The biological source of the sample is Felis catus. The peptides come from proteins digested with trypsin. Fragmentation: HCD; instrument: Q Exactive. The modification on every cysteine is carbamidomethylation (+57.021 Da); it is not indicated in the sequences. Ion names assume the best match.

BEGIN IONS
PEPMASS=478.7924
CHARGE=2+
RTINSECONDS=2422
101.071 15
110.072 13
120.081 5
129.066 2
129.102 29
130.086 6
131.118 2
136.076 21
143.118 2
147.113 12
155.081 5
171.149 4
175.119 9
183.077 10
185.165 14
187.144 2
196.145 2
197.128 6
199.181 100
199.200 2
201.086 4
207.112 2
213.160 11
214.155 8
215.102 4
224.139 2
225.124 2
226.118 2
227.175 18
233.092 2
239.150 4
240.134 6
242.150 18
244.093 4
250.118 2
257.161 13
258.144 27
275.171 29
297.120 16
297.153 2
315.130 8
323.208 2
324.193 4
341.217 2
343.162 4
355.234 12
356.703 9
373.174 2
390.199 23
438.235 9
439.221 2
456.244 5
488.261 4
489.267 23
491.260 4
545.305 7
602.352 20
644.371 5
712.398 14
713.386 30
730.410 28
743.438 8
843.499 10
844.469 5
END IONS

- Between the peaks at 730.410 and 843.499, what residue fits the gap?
  The observed gap, 113.089, agrees with the residue mass of leucine or isoleucine (L/I), 113.084.

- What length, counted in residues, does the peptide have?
  Residue count: 8.

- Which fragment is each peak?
  101.071 → Q immonium
129.102 → y1-H2O
130.086 → y1-NH3
147.113 → y1
185.165 → internal IV-CO
199.181 → a2
213.160 → internal IV
214.155 → internal IQ-CO
215.102 → internal VD
227.175 → b2
242.150 → internal IQ
244.093 → internal DQ
257.161 → y2-H2O
258.144 → y2-NH3
275.171 → y2
341.217 → internal QIV
343.162 → internal VDQ
355.234 → b3
356.703 → y6-H2O++
373.174 → y3-NH3
390.199 → y3
456.244 → internal QIVD
489.267 → y4
602.352 → y5
712.398 → y6-H2O
713.386 → y6-NH3
730.410 → y6
843.499 → y7

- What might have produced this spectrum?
  IIQIVDQK (confidence 0.99)

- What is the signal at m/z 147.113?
  Ion y1 is the peak at m/z 147.113: the last residue (K), charge 1+.

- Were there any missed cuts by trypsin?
  None.

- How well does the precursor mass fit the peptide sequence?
  m/z (calc) = 478.7924; error = 0.0 ppm.

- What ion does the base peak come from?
  The peak at m/z 199.181 is a2: the first 2 residues (II), charge 1+, minus CO.